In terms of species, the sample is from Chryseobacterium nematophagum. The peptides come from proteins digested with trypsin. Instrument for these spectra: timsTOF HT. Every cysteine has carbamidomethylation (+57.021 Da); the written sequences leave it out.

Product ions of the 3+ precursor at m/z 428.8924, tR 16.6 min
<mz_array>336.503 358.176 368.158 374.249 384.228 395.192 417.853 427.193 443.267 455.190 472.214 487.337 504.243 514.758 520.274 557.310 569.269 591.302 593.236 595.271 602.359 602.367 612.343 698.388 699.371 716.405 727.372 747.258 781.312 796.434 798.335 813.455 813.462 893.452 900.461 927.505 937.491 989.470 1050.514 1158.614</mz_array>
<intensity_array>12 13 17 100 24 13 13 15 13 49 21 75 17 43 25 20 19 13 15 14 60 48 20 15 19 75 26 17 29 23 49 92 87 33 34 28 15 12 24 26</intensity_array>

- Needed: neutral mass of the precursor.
  1283.655 Da [(m/z − 1.00728) × 3].

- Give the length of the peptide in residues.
  It has 11 residues.

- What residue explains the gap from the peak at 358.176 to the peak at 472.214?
  The difference is 114.038, which corresponds to asparagine (N), residue mass 114.043.

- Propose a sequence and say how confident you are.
  DKNNPNDIAKR (0.99)

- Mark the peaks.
  358.176 b3; 374.249 y3; 455.190 b4-NH3; 472.214 b4; 487.337 y4; 569.269 b5; 602.359 y5; 698.388 y6-H2O; 699.371 y6-NH3; 716.405 y6; 781.312 b7-NH3; 796.434 y7-NH3; 798.335 b7; 813.455 y7; 927.505 y8

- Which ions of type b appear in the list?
  b3, b4, b5 and b7.